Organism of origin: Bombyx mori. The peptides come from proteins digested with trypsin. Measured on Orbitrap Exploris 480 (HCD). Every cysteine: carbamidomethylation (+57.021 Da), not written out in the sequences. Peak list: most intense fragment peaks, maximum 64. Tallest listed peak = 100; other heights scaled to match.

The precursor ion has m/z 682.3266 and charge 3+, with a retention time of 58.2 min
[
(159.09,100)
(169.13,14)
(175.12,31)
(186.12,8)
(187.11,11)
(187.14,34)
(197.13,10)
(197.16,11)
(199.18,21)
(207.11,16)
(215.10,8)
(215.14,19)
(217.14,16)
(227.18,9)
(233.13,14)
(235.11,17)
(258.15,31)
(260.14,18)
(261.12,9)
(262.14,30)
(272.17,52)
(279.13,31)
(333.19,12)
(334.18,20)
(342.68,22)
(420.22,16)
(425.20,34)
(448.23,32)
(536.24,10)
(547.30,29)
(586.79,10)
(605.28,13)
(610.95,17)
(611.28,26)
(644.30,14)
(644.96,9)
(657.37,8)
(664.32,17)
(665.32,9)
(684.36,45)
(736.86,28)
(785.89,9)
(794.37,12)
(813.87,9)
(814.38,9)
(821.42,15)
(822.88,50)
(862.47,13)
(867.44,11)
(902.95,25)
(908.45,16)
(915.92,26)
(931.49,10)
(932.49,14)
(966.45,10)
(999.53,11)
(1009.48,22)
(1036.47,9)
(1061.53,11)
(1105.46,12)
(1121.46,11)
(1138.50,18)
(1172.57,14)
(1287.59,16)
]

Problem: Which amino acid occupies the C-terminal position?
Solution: The residue is arginine (R).

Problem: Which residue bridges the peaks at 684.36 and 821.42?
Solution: Gap of 137.06 observed, consistent with residue mass 137.06 for histidine (H).

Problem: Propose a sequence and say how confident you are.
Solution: LTWGDGKDYTSHHVSWR 99%

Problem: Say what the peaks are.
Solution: 175.12 y1+ +R, 448.23 y3+ +SW, 547.30 y4+ +V, 684.36 y5+ +H, 342.68 y5++, 821.42 y6+ +H, 908.45 y7+ +S, 1172.57 y9+ +YT, 586.79 y9++, 1287.59 y10+ +D, 644.30 y10++, 736.86 y12++ +GK, 794.37 y13++ +D, 822.88 y14++ +G, 915.92 y15++ +W, 610.95 y15+++, 966.45 y16++ +T, 215.14 b2+ +LT, 1036.47 b9+, 813.87 y14-H2O++, 197.13 b2-H2O+, 187.14 a2+, 186.12 internal GK, 187.11 internal VS, 159.09 Imm-W, 611.28 y15+++ M+1